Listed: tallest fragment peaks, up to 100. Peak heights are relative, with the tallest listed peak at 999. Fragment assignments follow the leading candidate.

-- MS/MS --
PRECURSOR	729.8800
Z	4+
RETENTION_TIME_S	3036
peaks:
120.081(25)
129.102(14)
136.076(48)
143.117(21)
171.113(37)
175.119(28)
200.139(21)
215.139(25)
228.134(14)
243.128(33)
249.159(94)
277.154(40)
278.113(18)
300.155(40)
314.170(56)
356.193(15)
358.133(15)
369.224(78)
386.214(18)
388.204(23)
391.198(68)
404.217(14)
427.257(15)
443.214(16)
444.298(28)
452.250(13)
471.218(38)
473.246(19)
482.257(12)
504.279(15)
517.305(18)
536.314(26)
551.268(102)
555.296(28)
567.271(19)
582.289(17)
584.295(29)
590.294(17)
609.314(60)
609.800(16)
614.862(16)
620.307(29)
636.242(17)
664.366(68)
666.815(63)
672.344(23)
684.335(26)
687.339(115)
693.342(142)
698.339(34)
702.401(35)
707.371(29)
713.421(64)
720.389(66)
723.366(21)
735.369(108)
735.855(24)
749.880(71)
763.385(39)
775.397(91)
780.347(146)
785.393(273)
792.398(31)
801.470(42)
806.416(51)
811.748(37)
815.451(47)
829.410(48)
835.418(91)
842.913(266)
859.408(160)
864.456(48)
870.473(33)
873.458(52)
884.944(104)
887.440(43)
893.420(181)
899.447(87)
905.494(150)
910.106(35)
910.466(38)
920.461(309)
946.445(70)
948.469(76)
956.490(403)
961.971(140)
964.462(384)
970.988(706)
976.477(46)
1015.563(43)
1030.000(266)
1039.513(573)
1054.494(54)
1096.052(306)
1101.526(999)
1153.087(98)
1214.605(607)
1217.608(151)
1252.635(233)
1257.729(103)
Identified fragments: 175.119 = y1+ +R, 444.298 = y3+ +IR, 775.397 = y6+ +ESD, 388.204 = y6++, 1217.608 = y10+, 609.314 = y10++, 666.815 = y11++ +D, 884.944 = y15++, 590.294 = y15+++, 920.461 = y16++ +A, 970.988 = y17++ +T, 1039.513 = y18++ +H, 693.342 = y18+++, 1096.052 = y19++ +I, 811.748 = y21+++ +EI, 1252.635 = y22++ +A, 835.418 = y22+++, 171.113 = b2+ +VA, 300.155 = b3+ +E, 961.971 = y17-H2O++, 143.117 = a2+, 314.170 = int. AEI, 443.214 = int. EIAE
First choice: VAEIAEIIHTASLVHDDVLDESDIRR [0.99]
Neutral mass: 2915.491 Da
Apparently also in the isolation window: LYNLDAGNIIHALC[Carbamidomethyl]FSPNR, 3+, precursor 730.04. Ions: 277.154 = b2+, 386.214 = y3+, 391.198 = b3+, 473.246 = y4+, 504.279 = b4+, 780.347 = y6+, 964.462 = y8+, 1101.526 = y9+, 1214.605 = y10+

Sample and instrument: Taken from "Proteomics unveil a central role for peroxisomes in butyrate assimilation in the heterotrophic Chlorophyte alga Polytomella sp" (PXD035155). Sample: Polytomella sp. SAG 198.80. Sample details: strain: SAG 198.80; material: cells; medium: HAP medium with acetate (1 gC/L); time: exponential growth phase. Proteolysis was carried out with trypsin. Analysis was carried out on Q Exactive HF.